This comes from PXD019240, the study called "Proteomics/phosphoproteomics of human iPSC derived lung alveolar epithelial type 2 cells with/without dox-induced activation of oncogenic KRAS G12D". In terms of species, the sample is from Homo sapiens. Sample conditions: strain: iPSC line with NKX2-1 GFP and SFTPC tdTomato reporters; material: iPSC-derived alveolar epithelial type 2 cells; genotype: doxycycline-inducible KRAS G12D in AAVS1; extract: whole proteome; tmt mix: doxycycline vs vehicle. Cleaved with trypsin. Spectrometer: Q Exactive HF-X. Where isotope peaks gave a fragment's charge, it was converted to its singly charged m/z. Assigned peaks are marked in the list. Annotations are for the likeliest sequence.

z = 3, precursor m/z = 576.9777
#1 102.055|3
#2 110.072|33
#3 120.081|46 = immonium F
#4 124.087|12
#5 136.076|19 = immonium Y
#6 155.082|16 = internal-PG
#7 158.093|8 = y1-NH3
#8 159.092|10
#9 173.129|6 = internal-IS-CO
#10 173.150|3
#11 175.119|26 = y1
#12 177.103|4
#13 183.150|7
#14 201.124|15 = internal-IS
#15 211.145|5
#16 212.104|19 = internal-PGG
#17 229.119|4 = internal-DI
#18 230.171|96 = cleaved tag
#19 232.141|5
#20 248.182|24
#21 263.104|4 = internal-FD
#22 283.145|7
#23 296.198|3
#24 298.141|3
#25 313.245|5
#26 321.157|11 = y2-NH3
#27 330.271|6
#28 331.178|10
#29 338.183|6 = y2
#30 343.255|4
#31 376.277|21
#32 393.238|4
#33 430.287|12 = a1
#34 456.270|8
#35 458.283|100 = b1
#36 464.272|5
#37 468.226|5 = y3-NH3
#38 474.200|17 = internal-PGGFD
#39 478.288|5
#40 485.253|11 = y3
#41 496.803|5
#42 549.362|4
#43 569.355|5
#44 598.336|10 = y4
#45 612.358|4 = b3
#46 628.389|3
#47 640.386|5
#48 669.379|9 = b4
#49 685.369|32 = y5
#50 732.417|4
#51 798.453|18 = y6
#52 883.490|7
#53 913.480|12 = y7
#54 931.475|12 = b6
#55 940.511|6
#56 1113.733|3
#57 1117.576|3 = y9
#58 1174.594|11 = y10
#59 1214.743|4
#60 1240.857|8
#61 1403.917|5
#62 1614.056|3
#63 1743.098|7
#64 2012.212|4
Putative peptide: (tmt)-K(succ)PGGFDISLFYR, probability 0.90
PTMs: a TMT 6/10/11-plex tag on the N-terminus and succinylation on K1 | Molecular formula: C79[13C]4H122N17[15N]O22 | Intensity explained: 67% | Bonds covered: 11 of 11 | Taxon: Homo sapiens | Stretches of unproven order: none